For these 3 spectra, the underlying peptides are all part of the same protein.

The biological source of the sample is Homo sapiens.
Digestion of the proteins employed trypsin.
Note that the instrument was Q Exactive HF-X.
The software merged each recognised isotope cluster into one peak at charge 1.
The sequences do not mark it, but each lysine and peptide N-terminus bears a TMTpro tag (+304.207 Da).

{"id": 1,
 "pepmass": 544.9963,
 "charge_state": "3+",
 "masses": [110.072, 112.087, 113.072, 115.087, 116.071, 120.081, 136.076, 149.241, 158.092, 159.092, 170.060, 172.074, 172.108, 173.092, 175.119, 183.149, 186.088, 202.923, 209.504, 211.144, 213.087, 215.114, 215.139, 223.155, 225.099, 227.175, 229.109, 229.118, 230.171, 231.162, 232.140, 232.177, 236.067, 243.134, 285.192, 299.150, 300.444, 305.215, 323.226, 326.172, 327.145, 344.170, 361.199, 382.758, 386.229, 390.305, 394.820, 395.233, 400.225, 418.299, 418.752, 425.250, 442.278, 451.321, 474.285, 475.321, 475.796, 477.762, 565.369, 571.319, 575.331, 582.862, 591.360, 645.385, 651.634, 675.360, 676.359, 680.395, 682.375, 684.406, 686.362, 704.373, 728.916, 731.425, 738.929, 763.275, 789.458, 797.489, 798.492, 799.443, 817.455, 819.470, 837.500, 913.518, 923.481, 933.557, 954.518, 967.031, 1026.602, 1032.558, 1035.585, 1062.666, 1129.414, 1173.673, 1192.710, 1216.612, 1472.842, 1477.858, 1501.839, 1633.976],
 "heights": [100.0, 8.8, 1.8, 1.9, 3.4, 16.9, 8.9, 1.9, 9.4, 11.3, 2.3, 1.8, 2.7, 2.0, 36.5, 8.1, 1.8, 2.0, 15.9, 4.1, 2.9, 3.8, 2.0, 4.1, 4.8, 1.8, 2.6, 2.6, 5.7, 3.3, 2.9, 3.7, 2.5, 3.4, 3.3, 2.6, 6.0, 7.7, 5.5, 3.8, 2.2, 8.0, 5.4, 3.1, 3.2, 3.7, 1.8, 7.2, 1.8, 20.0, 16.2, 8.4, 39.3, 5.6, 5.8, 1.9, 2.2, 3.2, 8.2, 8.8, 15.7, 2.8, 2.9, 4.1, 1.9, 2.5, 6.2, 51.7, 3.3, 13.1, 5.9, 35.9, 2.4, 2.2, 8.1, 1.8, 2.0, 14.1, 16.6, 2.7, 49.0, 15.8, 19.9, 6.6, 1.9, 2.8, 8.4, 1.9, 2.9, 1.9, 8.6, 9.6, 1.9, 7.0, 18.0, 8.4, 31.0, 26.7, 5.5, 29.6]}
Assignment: RFLDLLEPLGR 0.99
Ions assigned:
* 112.087 = imm(R-NH3)
* 120.081 = imm(F)
* 158.092 = y1-NH3
* 175.119 = y1
* 215.114 = y2-NH3
* 231.162 = b1++
* 232.140 = y2
* 305.215 = whole tag
* 418.752 = b4++
* 425.250 = y4-NH3
* 442.278 = y4
* 571.319 = y5
* 591.360 = b2-NH3
* 684.406 = y6
* 797.489 = y7
* 819.470 = b4-NH3
* 1062.666 = b6

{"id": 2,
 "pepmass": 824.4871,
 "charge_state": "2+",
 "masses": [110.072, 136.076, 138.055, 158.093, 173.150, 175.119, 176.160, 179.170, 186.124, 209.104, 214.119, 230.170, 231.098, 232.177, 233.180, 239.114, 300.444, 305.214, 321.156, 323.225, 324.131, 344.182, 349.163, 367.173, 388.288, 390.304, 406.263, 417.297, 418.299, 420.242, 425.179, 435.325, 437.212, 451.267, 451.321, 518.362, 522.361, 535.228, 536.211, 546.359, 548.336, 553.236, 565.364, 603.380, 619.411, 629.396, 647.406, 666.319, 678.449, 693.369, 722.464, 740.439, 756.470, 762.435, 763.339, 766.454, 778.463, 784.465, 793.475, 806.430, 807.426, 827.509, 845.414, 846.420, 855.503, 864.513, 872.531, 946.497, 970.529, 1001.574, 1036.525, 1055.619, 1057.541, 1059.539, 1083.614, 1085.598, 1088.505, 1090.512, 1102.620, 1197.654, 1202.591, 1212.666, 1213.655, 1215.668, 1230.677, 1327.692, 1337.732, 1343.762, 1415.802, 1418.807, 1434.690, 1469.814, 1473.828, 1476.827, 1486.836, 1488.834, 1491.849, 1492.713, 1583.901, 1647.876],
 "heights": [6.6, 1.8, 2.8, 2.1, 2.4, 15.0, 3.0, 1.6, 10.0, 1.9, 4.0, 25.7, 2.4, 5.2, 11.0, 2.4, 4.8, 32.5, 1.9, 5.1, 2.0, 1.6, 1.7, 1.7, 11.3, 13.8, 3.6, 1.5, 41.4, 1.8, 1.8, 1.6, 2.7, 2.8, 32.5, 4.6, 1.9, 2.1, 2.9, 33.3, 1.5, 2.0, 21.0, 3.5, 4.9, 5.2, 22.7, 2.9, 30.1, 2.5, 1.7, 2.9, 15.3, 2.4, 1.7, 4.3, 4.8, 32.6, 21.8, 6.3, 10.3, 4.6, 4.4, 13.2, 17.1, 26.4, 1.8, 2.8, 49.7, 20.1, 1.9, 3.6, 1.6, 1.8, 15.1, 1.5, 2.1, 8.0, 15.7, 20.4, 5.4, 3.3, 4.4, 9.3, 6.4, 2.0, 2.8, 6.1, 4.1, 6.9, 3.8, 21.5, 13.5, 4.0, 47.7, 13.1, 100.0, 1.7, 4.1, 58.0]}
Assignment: LQTHADLNK 0.99
Ions assigned:
* 110.072 = imm(H)
* 209.104 = int(HA)
* 239.114 = int(TH)
* 305.214 = whole tag
* 324.131 = int(HAD)
* 349.163 = int(QTH-H2O)
* 367.173 = int(QTH)
* 390.304 = a1
* 418.299 = b1
* 425.179 = int(THAD)
* 437.212 = int(HADL)
* 451.321 = y1
* 518.362 = a2
* 546.359 = b2
* 548.336 = y2-NH3
* 565.364 = y2
* 619.411 = a3
* 629.396 = b3-H2O
* 647.406 = b3
* 678.449 = y3
* 756.470 = a4
* 766.454 = b4-H2O
* 784.465 = b4
* 793.475 = y4
* 827.509 = a5
* 855.503 = b5
* 864.513 = y5
* 970.529 = b6
* 1001.574 = y6
* 1055.619 = a7
* 1083.614 = b7
* 1085.598 = y7-NH3
* 1102.620 = y7
* 1197.654 = b8
* 1212.666 = y8-H2O
* 1213.655 = y8-NH3
* 1230.677 = y8

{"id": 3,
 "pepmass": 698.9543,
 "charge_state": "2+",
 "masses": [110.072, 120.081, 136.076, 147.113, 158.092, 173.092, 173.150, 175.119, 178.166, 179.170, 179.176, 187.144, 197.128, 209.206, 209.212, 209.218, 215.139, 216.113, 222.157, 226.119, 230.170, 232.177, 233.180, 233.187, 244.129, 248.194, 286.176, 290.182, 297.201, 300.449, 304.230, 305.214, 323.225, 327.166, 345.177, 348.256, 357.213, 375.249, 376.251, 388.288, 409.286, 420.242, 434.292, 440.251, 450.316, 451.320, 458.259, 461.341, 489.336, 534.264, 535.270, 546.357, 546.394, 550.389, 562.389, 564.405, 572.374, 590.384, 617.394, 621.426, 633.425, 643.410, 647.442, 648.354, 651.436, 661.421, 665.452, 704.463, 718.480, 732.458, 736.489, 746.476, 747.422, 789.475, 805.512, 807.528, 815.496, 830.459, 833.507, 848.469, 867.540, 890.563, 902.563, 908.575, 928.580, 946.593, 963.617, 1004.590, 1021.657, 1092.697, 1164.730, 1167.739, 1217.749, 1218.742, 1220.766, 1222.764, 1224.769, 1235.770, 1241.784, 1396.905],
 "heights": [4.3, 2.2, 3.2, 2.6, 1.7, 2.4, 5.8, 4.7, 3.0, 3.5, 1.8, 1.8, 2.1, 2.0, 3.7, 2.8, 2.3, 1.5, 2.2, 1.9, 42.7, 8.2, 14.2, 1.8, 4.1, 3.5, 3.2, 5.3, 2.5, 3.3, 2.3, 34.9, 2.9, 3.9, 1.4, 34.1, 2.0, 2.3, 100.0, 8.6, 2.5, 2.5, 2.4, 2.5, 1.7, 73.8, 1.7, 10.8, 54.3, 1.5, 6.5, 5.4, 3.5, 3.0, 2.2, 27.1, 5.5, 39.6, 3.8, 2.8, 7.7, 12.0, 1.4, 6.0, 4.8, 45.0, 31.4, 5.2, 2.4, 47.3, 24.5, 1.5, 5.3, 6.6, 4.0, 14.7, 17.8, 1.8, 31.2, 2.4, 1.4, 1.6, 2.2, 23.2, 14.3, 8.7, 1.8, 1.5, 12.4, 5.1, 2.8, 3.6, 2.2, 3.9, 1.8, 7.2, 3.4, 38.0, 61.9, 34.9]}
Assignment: AITAATLK 0.99
Ions assigned:
* 173.092 = int(TA)
* 187.144 = int(IT-CO)
* 197.128 = int(IT-H2O)
* 215.139 = int(IT)
* 226.119 = int(TAA-H2O)
* 244.129 = int(TAA)
* 286.176 = int(ITA)
* 305.214 = whole tag
* 345.177 = int(TAAT)
* 348.256 = a1
* 357.213 = int(ITAA)
* 376.251 = b1
* 434.292 = y1-NH3
* 451.320 = y1
* 461.341 = a2
* 489.336 = b2
* 546.394 = y2-H2O
* 562.389 = a3
* 564.405 = y2
* 572.374 = b3-H2O
* 590.384 = b3
* 633.425 = a4
* 643.410 = b4-H2O
* 647.442 = y3-H2O
* 661.421 = b4
* 665.452 = y3
* 704.463 = a5
* 718.480 = y4-H2O
* 732.458 = b5
* 736.489 = y4
* 805.512 = a6
* 807.528 = y5
* 815.496 = b6-H2O
* 833.507 = b6
* 890.563 = y6-H2O
* 908.575 = y6
* 928.580 = b7-H2O
* 946.593 = b7
* 1021.657 = y7
* 1396.905 = parent

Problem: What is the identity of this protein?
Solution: Spectrin beta chain, erythrocytic (SPTB, P11277).